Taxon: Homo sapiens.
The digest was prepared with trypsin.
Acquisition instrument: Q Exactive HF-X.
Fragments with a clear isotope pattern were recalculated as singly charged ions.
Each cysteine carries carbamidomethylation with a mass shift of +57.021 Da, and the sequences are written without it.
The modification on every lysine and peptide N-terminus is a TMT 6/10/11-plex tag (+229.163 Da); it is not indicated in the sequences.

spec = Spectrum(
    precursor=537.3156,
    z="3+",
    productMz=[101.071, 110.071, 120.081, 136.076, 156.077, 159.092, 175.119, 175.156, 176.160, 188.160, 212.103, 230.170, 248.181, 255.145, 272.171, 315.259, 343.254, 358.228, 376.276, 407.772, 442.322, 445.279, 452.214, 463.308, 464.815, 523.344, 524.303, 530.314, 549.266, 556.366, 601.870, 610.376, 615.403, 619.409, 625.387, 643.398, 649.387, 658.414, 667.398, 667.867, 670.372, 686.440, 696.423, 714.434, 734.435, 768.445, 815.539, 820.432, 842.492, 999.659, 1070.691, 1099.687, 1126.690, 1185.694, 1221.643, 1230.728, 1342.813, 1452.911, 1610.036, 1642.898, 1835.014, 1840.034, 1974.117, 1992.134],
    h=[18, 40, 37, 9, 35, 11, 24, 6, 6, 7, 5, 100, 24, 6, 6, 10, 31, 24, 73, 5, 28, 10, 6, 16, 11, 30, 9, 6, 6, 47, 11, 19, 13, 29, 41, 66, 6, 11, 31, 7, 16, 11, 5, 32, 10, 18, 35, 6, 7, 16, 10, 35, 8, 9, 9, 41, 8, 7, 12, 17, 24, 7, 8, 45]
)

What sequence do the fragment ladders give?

Taking the precursor at m/z 537.3156 with its charge of 3+, we get a neutral mass of 1608.925 Da.

Starting from water plus a proton (19.018), the y series reads from the C-terminus:
y1 376.276: +357.258 = K(+229.16)
y2 523.344: +147.068 = F
y3 610.376: +87.032 = S
y4 667.398: +57.022 = G
y5 768.445: +101.047 = T
From the final y ion to the whole peptide (MH+): 841.49 = a gap, left open

b series read N-terminus first; origin at a proton (1.007):
b1 343.254: +342.247 = L/I with the terminal +229.16
b2 442.322: +99.068 = V
b3 556.366: +114.044 = N
b4 643.398: +87.032 = S
b5 714.434: +71.036 = A
b6 842.492: +128.058 = Q

The matching peptide is IVNSAQTGSFK; 1608.924 Da is its calculated mass. The mass differences alone cannot distinguish L from I.

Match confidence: 0.99
Annotated peaks:
- 101.07: Imm-Q
- 120.08: Imm-F
- 230.17: intact tag
- 315.26: a1
- 343.25: b1
- 376.28: y1
- 442.32: b2
- 523.34: y2
- 556.37: b3
- 610.38: y3
- 615.40: a4
- 625.39: b4-18
- 643.40: b4
- 649.39: y4-18
- 667.40: y4
- 686.44: a5
- 696.42: b5-18
- 714.43: b5
- 768.45: y5
- 842.49: b6